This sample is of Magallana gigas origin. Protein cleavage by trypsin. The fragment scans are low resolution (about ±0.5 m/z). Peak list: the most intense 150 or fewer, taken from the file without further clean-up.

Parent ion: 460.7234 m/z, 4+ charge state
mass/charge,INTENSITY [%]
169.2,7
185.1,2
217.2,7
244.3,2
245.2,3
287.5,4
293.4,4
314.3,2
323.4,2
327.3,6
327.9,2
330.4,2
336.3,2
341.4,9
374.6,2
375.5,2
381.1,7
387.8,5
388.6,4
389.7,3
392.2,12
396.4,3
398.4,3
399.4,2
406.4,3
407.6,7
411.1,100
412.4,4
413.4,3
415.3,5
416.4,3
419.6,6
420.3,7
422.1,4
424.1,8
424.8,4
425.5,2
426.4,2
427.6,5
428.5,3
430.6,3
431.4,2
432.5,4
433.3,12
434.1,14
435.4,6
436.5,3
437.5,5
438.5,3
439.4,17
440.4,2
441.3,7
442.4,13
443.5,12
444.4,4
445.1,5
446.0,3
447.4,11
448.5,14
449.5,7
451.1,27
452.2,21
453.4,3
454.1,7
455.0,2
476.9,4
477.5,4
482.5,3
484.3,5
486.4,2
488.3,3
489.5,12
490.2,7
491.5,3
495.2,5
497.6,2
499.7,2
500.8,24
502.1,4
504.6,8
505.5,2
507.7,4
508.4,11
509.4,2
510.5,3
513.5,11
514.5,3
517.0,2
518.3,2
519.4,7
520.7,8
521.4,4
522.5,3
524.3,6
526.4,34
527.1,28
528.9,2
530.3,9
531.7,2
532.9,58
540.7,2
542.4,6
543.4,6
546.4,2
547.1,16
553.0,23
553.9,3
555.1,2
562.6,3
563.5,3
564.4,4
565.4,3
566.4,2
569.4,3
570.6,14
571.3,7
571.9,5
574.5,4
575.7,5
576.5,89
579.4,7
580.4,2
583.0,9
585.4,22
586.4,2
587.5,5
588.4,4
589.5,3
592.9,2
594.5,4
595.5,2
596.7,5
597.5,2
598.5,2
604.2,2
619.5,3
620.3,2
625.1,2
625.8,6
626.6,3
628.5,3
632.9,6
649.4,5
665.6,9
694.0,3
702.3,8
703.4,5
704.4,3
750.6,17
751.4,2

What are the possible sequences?
LMEHHQQQHQMAPPK (prob. 85%)

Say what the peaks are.
mz,ion
341.4,y3
665.6,y11²⁺
585.4,b9²⁺
750.6,b12²⁺
500.8,b12³⁺
323.4,y3-H2O
532.9,y9²⁺ or y13³⁺
576.5,y14³⁺ or b9-H2O²⁺

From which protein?
Golgi integral membrane protein 4 (CGI_10014123, K1PP50), residues 202 to 216 (shared; other genes: 2).

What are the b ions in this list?
b9 and b12.